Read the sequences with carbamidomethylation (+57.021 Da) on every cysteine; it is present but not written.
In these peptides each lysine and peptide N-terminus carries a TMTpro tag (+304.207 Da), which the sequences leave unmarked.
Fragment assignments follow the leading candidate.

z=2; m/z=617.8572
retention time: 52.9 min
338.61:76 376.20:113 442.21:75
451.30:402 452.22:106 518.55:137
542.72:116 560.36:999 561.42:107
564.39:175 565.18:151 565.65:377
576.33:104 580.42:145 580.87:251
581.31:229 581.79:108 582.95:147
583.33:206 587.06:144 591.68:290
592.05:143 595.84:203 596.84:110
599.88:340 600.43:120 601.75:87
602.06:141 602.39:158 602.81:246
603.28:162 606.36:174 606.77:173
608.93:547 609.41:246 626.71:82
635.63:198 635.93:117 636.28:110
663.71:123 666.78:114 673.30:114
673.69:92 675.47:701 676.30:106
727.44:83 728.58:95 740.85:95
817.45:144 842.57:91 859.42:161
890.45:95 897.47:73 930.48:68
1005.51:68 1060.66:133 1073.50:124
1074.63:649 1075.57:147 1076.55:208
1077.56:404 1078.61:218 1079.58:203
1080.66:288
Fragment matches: [(338.61, "y7++"), (859.42, "y9 +AL"), (376.20, "b1 +A"), (817.45, "b6"), (1060.66, "b9 +SGV"), (560.36, "y6 or b3"), (675.47, "y7 or b4"), (608.93, "p-H2O++")]
Assignment: AALDAASGVR, 0.98
Modified residues: only the fixed ones
Monoisotopic mass: 1233.7002 Da
Precursor mass error: -0.3 ppm
Share of listed intensity explained: 23%
Bonds covered: 4 of 9
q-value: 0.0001
Stretches of unproven order: A2-L3, D4-A6, S7-V9

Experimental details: The sample under study is from Streptomyces formicae. Sample conditions: material: whole-cell biomass; medium: SFM agar; time: 5 days growth. Protein cleavage by trypsin. For these measurements the instrument was Orbitrap Eclipse and fragmentation was done by CID. Fragment m/z values are accurate only to about 0.5.